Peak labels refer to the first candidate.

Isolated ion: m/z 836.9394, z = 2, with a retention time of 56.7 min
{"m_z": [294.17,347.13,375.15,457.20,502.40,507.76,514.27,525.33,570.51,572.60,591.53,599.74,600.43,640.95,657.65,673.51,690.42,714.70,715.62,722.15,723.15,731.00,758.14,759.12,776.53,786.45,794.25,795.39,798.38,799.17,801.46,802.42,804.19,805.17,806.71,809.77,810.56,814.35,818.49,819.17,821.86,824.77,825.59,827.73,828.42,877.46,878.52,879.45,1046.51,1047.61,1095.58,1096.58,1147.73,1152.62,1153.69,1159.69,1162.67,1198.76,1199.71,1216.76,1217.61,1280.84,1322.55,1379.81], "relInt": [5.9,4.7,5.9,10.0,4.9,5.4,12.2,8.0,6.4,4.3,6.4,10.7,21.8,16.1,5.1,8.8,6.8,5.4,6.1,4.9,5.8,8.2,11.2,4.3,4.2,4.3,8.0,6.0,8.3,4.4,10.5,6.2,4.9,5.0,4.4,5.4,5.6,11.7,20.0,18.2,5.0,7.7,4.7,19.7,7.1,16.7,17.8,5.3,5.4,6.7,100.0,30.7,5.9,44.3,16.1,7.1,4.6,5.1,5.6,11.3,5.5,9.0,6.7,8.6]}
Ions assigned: y2 294.17, y3 457.20, y4 570.51, y9 1095.58, y10 1280.84, y10^2 640.95, y12^2 758.14, y13^2 801.46, b7 776.53, b11 1216.76, b12 1379.81, b11-18 1198.76, b11-17 1199.71, y9 isotope 1096.58, b11 isotope 1217.61
Likeliest peptide: ASSFK(cam)PTNNVIYFK (confidence 70%)
Measured neutral mass: 1671.864 Da

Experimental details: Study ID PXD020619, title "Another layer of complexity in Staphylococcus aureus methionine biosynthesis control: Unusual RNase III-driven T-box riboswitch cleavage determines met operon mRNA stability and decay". The sample was taken from Staphylococcus aureus subsp. aureus str. Newman. The sample: strain: Newman; material: cells; medium: chemically defined medium without methionine; treatment: methionine addition after methionine deprivation; dose: 10 mM methionine; time: 60 min after methionine addition; method: Orbitrap Elite, label-free. Proteolysis was carried out with trypsin. Fragmented using CID. Fragments were measured at unit resolution, so match them within 0.5 m/z.